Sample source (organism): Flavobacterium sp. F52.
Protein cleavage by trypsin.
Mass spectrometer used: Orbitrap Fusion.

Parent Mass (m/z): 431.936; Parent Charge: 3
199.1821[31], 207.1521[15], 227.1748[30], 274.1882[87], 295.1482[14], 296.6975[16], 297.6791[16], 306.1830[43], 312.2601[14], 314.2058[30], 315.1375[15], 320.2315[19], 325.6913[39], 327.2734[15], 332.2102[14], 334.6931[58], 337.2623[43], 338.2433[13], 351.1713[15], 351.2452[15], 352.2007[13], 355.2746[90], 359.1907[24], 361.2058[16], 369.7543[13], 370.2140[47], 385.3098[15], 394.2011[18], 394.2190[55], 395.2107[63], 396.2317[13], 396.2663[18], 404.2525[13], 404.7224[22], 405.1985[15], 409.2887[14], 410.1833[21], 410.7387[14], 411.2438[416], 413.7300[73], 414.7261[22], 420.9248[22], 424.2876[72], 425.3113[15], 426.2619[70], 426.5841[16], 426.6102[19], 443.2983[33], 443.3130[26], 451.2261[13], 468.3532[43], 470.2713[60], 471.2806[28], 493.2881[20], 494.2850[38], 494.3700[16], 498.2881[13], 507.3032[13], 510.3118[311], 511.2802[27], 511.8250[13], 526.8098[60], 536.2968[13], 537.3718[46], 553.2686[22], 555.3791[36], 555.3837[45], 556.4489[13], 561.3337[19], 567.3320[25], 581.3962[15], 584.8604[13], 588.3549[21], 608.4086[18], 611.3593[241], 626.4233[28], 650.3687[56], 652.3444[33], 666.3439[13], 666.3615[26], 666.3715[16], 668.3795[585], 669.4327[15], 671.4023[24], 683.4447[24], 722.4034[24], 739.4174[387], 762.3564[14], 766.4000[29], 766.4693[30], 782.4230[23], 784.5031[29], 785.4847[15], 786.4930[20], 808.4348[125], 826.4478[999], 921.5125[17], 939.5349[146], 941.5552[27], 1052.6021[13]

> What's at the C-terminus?
R, that is, arginine.

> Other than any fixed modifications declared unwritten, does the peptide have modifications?
No, there is none to report.

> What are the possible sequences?
KLLISAGTVHVR
Conf.: confident

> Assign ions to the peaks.
274.19	y2
411.24	y3
510.31	y4
611.36	y5
306.18	y5 2+
668.38	y6
334.69	y6 2+
739.42	y7
370.21	y7 2+
826.45	y8
413.73	y8 2+
939.53	y9
470.27	y9 2+
1052.60	y10
526.81	y10 2+
355.27	b3
468.35	b4
555.38	b5
626.42	b6
683.44	b7
394.22	y3-NH3
493.29	y4-NH3
650.37	y6-H2O
325.69	y6-H2O 2+
361.21	y7-H2O 2+
808.43	y8-H2O
404.72	y8-H2O 2+
921.51	y9-H2O
337.26	b3-H2O
338.24	b3-NH3
537.37	b5-H2O
608.41	b6-H2O
766.47	b8-H2O
327.27	a3
426.26	parent-NH3 3+
227.17	internal LL
314.21	internal LIS

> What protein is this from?
Transcriptional regulator (BWK62_10080, A0A246G9M4, Flavobacterium columnare), residues 31 to 42 (other genes whose proteins hold it: 2).

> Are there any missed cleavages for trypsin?
Count: 1. Location: after K1.

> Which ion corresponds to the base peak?
m/z 826.4478 is assigned as y8, that is, the last 8 residues (SAGTVHVR), charge 1+.